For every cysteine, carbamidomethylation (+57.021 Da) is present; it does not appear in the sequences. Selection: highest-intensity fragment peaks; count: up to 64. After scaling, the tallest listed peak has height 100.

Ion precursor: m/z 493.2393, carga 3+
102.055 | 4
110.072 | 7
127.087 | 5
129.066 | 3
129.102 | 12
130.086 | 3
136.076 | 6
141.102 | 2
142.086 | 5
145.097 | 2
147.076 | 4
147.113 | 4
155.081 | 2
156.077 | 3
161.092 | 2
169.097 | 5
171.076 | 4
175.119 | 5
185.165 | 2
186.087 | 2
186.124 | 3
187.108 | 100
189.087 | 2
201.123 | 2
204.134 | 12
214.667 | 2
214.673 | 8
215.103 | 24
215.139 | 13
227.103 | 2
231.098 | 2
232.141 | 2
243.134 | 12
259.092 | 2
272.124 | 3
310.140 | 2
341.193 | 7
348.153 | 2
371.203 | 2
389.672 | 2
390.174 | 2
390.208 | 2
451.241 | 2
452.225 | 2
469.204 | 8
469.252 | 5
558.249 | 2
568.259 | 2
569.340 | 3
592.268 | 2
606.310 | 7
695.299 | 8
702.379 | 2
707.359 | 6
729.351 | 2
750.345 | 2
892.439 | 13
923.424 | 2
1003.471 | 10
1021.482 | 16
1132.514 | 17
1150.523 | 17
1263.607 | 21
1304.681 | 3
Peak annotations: {"a2": 187.108, "b2": 215.103, "y11": 1263.607, "y10-H2O": 1132.514, "y10": 1150.523, "y9": 1021.482, "y8": 892.439, "int IE-CO": 215.139, "y1-H2O": 129.102, "int IE": 243.134, "y2": 204.134, "y9-H2O": 1003.471, "y3": 341.193, "y5": 606.310, "immonium H": 110.072, "y6": 707.359, "y4": 469.252, "y1": 147.113, "immonium E": 102.055, "y2-H2O": 186.124, "y1-NH3": 130.086, "int GQ": 186.087, "y4-NH3": 452.225, "int EE-CO": 231.098, "y4-H2O": 451.241, "b5-H2O": 568.259, "int EE": 259.092}
ID: DVIEEGQTHQHGK
Certainty: 99%
Not ruled out: -
Modified residues: none
Theoretical neutral mass: 1476.6957 Da
Matched intensity: 74%
Backbone bonds with an ion: 10 of 12
Order not fixed by the main ion series: D1-V2, G6-Q7

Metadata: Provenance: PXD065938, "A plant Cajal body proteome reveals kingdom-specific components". Source organism: Nicotiana benthamiana. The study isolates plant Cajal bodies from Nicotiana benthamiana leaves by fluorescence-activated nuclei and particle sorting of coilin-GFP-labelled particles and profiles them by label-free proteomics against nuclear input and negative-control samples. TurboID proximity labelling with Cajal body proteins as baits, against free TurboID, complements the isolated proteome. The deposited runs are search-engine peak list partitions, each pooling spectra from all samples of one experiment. Experimental condition: material: leaf; extract: streptavidin-enriched biotinylated proteins; treatment: biotin labelling; method: Q Exactive HF, top7; pooled peak list. The enzyme used for digestion was trypsin. These are deconvoluted peaks, so an ion of higher charge, the precursor included, can appear at its 1+ m/z.